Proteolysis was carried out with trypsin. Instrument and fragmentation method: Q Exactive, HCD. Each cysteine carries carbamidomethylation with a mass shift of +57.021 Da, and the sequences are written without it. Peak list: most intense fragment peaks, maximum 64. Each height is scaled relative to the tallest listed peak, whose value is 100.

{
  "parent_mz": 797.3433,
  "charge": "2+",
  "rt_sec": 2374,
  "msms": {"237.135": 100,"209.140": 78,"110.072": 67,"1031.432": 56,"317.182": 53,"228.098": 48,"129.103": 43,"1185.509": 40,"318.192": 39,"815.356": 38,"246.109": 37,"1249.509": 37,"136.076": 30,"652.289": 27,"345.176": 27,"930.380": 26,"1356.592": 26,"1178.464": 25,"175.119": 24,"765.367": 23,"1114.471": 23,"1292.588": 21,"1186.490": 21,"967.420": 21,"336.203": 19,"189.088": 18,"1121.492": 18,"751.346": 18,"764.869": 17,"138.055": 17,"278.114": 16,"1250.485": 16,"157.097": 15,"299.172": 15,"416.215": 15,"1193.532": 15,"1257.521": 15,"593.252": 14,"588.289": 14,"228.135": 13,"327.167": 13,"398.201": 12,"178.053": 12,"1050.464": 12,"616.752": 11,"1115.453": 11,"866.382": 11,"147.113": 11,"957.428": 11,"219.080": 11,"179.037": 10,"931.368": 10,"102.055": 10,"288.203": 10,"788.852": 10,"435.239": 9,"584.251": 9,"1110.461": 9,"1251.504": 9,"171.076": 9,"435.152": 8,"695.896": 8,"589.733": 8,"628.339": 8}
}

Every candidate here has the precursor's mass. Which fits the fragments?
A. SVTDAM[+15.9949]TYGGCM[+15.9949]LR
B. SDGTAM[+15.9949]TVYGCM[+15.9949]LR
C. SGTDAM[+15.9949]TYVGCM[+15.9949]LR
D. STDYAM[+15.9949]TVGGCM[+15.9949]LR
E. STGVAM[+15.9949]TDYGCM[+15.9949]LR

Which one? E, STGVAM[+15.9949]TDYGCM[+15.9949]LR. The b and y ions that match come to 4 for A, 5 for B, 6 for C, 5 for D and 14 for E.

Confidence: 99%
Annotated peaks: 175.12 [y1] | 288.20 [y2] | 435.24 [y3] | 652.29 [y5] | 815.36 [y6] | 930.38 [y7] | 1031.43 [y8] | 1178.46 [y9] | 589.73 [y9²⁺] | 1249.51 [y10] | 189.09 [b2] | 246.11 [b3] | 345.18 [b4] | 416.22 [b5] | 588.29 [y5-CH4SO] | 866.38 [y7-CH4SO] | 1114.47 [y9-CH4SO] | 1185.51 [y10-CH4SO] | 171.08 [b2-H2O] | 228.10 [b3-H2O] | 327.17 [b4-H2O] | 398.20 [b5-H2O] | 317.18 [a4] | 228.14 [int. GVA] | 435.15 [int. AM[+15.9949]TD] | 136.08 [immonium Y]